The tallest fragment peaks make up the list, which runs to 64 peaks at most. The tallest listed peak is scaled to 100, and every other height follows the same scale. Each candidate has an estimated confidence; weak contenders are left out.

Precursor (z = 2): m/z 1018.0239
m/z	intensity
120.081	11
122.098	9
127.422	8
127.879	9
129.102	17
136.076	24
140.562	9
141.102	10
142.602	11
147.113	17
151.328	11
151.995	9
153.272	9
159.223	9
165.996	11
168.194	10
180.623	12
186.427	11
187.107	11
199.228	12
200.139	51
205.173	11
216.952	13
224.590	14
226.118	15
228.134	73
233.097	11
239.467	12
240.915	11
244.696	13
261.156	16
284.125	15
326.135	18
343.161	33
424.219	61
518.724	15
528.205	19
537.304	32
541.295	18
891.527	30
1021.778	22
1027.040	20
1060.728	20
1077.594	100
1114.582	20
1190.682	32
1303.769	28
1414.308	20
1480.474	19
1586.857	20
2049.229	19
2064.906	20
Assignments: 147.113 -> y(1) +K; 261.156 -> y(2) +N; 424.219 -> y(3) +Y; 537.304 -> y(4) +I; 891.527 -> y(7) +LQL; 1077.594 -> y(9) +GE; 1190.682 -> y(10) +I; 1303.769 -> y(11) +L; 129.102 -> y(1)-H2O; 528.205 -> b(6)-H2O; 136.076 -> imm. Y
Leading candidate: SASDNAGELIGELQLIYNK
Confidence in the match: 90%
Runners-up: none
Molecular formula: C88H143N23O32 | Calculated mass: 2034.0269 Da | Mass error: +3.1 ppm | Bonds covered: 8 of 18 | Source protein: ATP synthase gamma chain (atpG, A0A2K8UGA9) | Location: 249-267 | Residues whose order the peaks leave open: S1-E8, G11-E12, L13-L15

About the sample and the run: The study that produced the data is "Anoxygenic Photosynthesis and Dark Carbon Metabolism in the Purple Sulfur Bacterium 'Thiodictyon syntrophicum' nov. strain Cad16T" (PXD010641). Organism(s): Candidatus Thiodictyon syntrophicum str. Cad16. Experimental condition: strain: Cad16T; genome: GCA_002813775.1; material: cells from in situ dialysis bag culture; medium: autotrophic Pfennig's medium II; setting: Lake Cadagno chemocline, in situ. The protease here was trypsin. Instrument = Q Exactive; fragmentation = HCD.